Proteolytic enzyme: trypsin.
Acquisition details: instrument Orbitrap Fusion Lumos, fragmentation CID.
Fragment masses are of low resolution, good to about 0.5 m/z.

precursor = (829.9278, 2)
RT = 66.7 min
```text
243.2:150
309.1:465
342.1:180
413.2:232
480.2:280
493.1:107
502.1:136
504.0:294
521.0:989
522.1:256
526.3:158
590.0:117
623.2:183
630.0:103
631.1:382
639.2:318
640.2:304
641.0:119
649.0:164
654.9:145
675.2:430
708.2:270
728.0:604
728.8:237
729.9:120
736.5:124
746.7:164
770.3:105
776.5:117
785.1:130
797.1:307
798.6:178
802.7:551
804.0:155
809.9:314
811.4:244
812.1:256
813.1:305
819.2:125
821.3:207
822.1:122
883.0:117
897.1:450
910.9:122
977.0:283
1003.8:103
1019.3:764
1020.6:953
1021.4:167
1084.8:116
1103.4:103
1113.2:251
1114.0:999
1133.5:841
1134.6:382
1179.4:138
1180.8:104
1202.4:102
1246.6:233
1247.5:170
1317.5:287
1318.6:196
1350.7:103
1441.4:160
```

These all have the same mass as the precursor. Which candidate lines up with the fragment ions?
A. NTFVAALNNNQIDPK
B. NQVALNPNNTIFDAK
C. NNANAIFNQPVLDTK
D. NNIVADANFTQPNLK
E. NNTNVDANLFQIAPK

B, NQVALNPNNTIFDAK. b and y ions with a match: 1 for A, 12 for B, 2 for C, 3 for D and 1 for E.

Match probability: 99%
Assignments: y4 480.2, y9 1019.3, y10 1133.5, y11 1246.6, y12 1317.5, b3 342.1, b4 413.2, b5 526.3, b11 1179.4, b6-NH3 623.2, y10 isotope 1134.6, y11 isotope 1247.5, y12 isotope 1318.6